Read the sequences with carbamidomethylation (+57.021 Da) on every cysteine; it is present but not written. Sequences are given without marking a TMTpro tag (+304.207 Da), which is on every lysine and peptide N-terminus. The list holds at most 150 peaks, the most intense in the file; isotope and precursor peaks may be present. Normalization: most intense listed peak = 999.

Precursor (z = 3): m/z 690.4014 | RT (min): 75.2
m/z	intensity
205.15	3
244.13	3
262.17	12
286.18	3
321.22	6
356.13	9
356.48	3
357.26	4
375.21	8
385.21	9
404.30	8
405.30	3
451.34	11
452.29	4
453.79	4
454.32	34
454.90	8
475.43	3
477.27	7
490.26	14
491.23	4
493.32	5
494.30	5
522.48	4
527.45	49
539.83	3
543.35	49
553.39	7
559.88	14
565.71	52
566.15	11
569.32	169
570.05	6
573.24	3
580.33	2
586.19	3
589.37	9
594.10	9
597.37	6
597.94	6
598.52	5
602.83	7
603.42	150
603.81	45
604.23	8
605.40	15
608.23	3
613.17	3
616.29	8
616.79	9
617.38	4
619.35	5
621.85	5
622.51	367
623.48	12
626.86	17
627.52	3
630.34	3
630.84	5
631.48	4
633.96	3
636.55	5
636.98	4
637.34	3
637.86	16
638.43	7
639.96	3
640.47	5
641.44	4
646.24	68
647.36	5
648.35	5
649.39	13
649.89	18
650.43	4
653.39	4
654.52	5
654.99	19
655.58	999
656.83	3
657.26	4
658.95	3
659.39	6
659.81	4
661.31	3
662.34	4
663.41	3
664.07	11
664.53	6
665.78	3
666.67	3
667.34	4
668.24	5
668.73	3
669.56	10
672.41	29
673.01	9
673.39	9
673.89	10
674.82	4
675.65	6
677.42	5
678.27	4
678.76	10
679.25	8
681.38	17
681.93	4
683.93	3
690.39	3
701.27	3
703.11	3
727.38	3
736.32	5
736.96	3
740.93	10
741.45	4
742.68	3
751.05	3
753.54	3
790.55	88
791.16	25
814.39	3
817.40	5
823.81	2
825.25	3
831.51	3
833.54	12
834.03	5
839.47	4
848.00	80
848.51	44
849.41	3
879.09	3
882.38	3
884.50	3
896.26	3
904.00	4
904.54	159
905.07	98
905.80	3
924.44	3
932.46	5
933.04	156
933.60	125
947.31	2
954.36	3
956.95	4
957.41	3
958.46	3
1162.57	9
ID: VAKPTFNNVDIGVS - 90%
Modifications: only the fixed ones
Formula: C81[13C]14H155N19[15N]4O27
Monoisotopic mass: 2068.1814 Da
Precursor error: +0.5 ppm
Bonds covered: 6 of 13
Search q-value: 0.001
Peptide ends: one end was not made by the enzyme
Order not fixed by the main ion series: V1-K3, P4-V9
Matched peaks:
- b3++, 454.32
- b13+++, 655.58
- b9++, 790.55
- b10++, 848.00
- b11++, 904.54
- b12++, 933.04

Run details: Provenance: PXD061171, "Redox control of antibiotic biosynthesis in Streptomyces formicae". Sample species: Streptomyces formicae. Conditions of this sample: material: whole-cell biomass; medium: SFM agar; time: 5 days growth. The peptides result from digestion with trypsin. Peptides were fragmented with CID and the spectra were recorded on Orbitrap Eclipse. MS2 resolution: low (0.5 m/z tolerance).